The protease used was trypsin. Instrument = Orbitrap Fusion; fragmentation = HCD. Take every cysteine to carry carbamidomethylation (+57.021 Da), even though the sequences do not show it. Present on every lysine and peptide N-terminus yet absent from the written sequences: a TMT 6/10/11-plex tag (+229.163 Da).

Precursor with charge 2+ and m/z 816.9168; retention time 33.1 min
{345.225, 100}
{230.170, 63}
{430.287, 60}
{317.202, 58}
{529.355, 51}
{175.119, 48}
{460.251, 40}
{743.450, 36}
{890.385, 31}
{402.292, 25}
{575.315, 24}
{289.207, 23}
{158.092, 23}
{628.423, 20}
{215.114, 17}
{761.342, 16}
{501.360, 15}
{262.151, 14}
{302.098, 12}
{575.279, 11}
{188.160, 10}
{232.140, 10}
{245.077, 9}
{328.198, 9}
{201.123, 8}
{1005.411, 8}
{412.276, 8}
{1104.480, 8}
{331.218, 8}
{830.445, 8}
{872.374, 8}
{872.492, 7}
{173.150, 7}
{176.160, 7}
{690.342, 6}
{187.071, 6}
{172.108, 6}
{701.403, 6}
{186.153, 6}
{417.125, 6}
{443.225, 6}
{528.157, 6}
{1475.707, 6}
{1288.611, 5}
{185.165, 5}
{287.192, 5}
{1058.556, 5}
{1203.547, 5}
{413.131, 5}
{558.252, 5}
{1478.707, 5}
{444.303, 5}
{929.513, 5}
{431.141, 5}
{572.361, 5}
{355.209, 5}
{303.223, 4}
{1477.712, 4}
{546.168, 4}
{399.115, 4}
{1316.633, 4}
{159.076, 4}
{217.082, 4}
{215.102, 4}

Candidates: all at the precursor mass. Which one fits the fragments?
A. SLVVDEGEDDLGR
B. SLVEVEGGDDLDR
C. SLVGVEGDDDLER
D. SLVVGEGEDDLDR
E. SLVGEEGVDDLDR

Candidate A: SLVVDEGEDDLGR. Number of matched b and y ions: 20 for A, 7 for B, 7 for C, 9 for D and 7 for E.

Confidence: 0.99
Peak assignments: y1+ (175.119) | y2+ (232.140) | y3+ (345.225) | y4+ (460.251) | y5+ (575.279) | y7+ (761.342) | y8+ (890.385) | y9+ (1005.411) | y10+ (1104.480) | y11+ (1203.547) | y12+ (1316.633) | b1+ (317.202) | b2+ (430.287) | b3+ (529.355) | b4+ (628.423) | b5+ (743.450) | b6+ (872.492) | b7+ (929.513) | b8+ (1058.556) | b10+ (1288.611) | y1-NH3+ (158.092) | y2-NH3+ (215.114) | y3-NH3+ (328.198) | y4-NH3+ (443.225) | y5-NH3+ (558.252) | y8-H2O+ (872.374) | b2-H2O+ (412.276) | a1+ (289.207) | a2+ (402.292) | a3+ (501.360) | internal EG-CO (159.076) | internal EG (187.071) | internal VD (215.102) | internal DE-CO (217.082) | internal DE (245.077) | internal DEG (302.098) | internal GEDD (417.125) | internal DEGE (431.141) | intact tag (230.170)